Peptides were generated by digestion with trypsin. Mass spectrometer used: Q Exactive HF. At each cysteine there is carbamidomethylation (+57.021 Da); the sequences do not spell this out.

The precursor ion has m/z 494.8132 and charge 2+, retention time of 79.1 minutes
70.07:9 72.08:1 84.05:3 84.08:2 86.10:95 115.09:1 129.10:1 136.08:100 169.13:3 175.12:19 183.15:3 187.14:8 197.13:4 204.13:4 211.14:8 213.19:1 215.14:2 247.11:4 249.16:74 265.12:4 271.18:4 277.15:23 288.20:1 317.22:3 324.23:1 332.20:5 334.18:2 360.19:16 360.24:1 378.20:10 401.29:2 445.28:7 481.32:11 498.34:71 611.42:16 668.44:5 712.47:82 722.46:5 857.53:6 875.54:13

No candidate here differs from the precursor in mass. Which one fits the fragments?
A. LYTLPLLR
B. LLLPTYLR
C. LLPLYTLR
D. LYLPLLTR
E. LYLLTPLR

It is A, LYTLPLLR. b and y ions matched in the spectrum: 9 for A, 3 for B, 4 for C, 4 for D and 5 for E.

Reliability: 99%
Annotated peaks:
ion	m/z
y1	175.12
y2	288.20
y3	401.29
y4	498.34
y5	611.42
y6	712.47
y7	875.54
b2	277.15
b3	378.20
y2-NH3	271.18
y4-NH3	481.32
y7-H2O	857.53
b3-H2O	360.19
a2	249.16
internal LP-CO	183.15
internal TL-CO	187.14
internal TL-H2O	197.13
internal LP	211.14
internal TL	215.14
internal YT-H2O	247.11
internal YT	265.12
internal LPL	324.23
P immonium	70.07
L/I immonium	86.10
Y immonium	136.08